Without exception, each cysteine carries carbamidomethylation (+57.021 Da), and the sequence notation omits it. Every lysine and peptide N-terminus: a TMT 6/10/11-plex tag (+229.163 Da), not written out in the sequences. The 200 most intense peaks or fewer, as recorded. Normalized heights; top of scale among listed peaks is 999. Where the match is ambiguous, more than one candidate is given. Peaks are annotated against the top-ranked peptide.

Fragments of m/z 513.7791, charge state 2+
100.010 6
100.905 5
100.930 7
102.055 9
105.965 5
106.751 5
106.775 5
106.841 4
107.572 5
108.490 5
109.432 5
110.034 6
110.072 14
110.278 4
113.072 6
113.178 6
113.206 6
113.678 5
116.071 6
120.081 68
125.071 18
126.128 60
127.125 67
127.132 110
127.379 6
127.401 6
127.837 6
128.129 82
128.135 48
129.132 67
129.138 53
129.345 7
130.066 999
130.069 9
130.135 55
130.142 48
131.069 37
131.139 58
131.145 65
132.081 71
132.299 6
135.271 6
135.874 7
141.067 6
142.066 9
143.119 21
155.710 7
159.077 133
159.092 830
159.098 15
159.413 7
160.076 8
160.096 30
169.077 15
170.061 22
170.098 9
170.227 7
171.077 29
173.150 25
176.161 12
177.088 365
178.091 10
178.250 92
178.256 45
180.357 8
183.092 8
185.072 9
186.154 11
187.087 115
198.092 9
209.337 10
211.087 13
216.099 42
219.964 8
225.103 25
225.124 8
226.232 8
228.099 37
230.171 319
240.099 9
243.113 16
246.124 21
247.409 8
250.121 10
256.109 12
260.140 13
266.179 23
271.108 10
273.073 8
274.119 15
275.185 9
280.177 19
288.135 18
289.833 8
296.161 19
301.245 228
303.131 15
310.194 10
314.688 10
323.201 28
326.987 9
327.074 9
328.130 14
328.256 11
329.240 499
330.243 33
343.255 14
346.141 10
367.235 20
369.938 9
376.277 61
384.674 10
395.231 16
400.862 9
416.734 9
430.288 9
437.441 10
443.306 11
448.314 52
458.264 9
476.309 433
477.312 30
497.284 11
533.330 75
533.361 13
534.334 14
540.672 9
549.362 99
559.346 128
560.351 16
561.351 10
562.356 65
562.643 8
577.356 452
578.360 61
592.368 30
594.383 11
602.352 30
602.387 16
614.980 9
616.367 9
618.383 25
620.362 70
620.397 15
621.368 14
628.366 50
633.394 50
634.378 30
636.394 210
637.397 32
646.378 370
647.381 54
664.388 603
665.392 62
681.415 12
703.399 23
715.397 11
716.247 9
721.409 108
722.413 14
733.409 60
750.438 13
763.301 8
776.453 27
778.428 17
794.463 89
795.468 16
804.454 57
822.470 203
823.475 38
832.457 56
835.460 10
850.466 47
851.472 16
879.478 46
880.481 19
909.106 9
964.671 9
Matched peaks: y2 at 177.09 | b1 at 329.24 | b2 at 476.31 | b3 at 577.36 | b4 at 664.39 | b5 at 850.47 | y2-H2O at 159.08 | b3-H2O at 559.35 | b4-H2O at 646.38 | b5-H2O at 832.46 | a1 at 301.25 | a2 at 448.31 | a3 at 549.36 | a4 at 636.39 | a5 at 822.47 | internal SW-CO at 246.12 | internal SW-H2O at 256.11 | internal WT-CO at 260.14 | internal SW at 274.12 | internal WT at 288.14 | immonium F at 120.08 | immonium W at 159.09 | whole tag at 230.17 | tag reporter at 126.13 | tag reporter at 127.13 | tag reporter at 127.13 | tag reporter at 128.13 | tag reporter at 128.14 | tag reporter at 129.13 | tag reporter at 129.14 | tag reporter at 130.14 | tag reporter at 130.14 | tag reporter at 131.14 | tag reporter at 131.15 | y2 13C at 178.09 | b1 13C at 330.24 | b2 13C at 477.31 | b3-H2O 13C at 560.35 | b3-H2O 13C2 at 561.35 | b3 13C at 578.36 | a4 13C at 637.40 | b4-H2O 13C at 647.38 | b4 13C at 665.39 | a5 13C at 823.48 | b5 13C at 851.47
Match: VFTSWTG
Chance of being right: 0.85
Calculated mass: 1025.5385 Da; Matched intensity: 64%; Precursor neutral mass: 1025.544 Da; Termini: one end was not made by the enzyme; Order not fixed by the main ion series: T6-G7

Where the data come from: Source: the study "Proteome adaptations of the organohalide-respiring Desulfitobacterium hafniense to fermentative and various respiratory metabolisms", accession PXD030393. Sample organism: Desulfitobacterium hafniense DCB-2. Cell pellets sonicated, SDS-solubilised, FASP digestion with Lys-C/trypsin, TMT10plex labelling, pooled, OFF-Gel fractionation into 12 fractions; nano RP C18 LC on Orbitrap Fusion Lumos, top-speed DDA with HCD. The sample: strain: DCB-2; material: cells; extract: OFF-Gel peptide fraction; fraction: 04. Enzyme used for proteolysis: trypsin. Measured on Orbitrap Fusion Lumos (HCD).